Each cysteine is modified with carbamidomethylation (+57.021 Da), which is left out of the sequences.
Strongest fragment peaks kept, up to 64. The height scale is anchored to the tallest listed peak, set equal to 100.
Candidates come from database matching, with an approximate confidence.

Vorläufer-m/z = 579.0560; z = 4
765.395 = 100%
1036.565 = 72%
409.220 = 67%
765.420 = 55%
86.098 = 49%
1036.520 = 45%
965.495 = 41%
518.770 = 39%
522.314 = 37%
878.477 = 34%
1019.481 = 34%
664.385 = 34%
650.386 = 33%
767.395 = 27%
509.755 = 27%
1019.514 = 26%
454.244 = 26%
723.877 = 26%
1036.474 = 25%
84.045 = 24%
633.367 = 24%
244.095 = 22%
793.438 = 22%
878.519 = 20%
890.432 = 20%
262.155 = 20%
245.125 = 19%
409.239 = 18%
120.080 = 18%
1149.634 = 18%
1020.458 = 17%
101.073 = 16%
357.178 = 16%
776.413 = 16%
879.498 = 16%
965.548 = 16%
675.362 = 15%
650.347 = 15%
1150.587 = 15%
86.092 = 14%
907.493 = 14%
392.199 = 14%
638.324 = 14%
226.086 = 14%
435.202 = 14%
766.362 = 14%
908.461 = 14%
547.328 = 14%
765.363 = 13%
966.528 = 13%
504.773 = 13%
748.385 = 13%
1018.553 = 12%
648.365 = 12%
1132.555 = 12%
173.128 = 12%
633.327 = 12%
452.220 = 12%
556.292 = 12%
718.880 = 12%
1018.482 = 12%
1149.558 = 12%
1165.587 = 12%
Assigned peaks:
262.155: y2
409.220: y3
522.314: y4
765.395: y6
878.477: y7
965.495: y8
1036.565: y9
518.770: y9++
452.220: b4
664.385: b6
793.438: b7
454.244: b8++
1036.520: b9
245.125: y2-NH3
392.199: y3-NH3
633.327: y5-NH3
1018.553: y9-H2O
1019.514: y9-NH3
435.202: b4-NH3
776.413: b7-NH3
890.432: b8-NH3
1018.482: b9-H2O
1019.481: b9-NH3
509.755: b9-H2O++
1132.555: b10-NH3
101.073: a1
226.086: internal EN-H2O
244.095: internal EN
357.178: internal NEI
84.045: immonium E-H2O
86.098: immonium L/I
120.080: immonium F
ID: QSVHIVENEIQASIDQIFSR (99%)
Modifications: none
Formula: C100H161N29O34
Precursor error: +8.1 ppm
Intensity explained: 63%
Bonds covered: 12 of 19
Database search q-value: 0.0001
Protein match: Golgi SNAP receptor complex member 2 (GOSR2, O14653)
Position in protein: 28-47
Neutral mass: 2312.195 Da

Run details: The sample was prepared from Homo sapiens. Protein digestion was performed with trypsin. For these measurements the instrument was TripleTOF 5600.